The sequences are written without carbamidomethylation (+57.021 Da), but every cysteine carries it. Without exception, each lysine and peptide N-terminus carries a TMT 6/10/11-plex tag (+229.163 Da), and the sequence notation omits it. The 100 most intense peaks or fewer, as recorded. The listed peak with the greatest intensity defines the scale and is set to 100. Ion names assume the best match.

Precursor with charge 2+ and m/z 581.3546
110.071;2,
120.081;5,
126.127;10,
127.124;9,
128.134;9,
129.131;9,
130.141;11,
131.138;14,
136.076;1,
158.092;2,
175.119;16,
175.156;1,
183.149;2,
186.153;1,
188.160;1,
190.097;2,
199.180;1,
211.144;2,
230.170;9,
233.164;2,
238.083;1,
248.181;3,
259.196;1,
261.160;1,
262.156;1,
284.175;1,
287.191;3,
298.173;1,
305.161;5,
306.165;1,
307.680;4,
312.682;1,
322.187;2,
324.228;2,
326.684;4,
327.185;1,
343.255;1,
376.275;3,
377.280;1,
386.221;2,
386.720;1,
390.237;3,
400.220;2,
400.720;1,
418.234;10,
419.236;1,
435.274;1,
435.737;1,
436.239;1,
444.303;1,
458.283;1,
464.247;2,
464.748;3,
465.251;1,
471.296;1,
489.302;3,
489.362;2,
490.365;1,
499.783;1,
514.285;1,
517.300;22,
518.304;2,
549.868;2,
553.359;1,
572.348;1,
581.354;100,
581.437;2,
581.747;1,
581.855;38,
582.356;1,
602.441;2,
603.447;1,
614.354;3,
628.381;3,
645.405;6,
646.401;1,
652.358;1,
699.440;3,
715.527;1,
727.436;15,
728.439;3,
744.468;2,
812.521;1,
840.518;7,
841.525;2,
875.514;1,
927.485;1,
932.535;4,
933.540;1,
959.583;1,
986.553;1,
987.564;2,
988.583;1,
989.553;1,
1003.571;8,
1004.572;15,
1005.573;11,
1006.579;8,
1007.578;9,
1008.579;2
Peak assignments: 120.081 -> Imm-F, 126.127 -> reporter, 127.124 -> reporter, 128.134 -> reporter, 129.131 -> reporter, 130.141 -> reporter, 131.138 -> reporter, 158.092 -> y1-NH3, 175.119 -> y1, 183.149 -> int. PI-CO, 211.144 -> int. PI, 230.170 -> whole tag, 233.164 -> int. LF-CO, 259.196 -> a1, 261.160 -> int. LF, 287.191 -> b1, 305.161 -> y2-NH3, 306.165 -> y2-NH3+i, 322.187 -> y2, 324.228 -> int. PIL, 390.237 -> a2, 400.220 -> b2-H2O, 418.234 -> b2, 419.236 -> b2+i, 435.274 -> y3, 471.296 -> int. PILF, 489.302 -> a3, 517.300 -> b3, 518.304 -> b3+i, 572.348 -> p-H2O(2+), 581.354 -> p(2+), 581.855 -> p(2+)+i, 582.356 -> p(2+)+2i, 614.354 -> b4, 628.381 -> y5-NH3, 645.405 -> y5, 699.440 -> a5, 727.436 -> b5, 728.439 -> b5+i, 744.468 -> y6, 812.521 -> a6, 840.518 -> b6, 841.525 -> b6+i, 875.514 -> y7
Peptide: GMVPILFR
How sure: high, 99%
PTMs: only the fixed ones; Molecular formula: C52[13C]4H93N12[15N]O11S; Monoisotopic mass: 1160.6943 Da; Bond coverage: 7 of 7; Organism: Mus musculus; Measured neutral mass: 1160.695 Da

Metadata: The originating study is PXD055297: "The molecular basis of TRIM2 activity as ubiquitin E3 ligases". Species listed for the study: Homo sapiens and Mus musculus. Experimental condition: method: TMT isobaric labelling, high pH reversed-phase fractionation, nanoLC-MS/MS DDA; fraction: fraction 7. The protein sample was treated with trypsin for digestion. Fragmentation = HCD.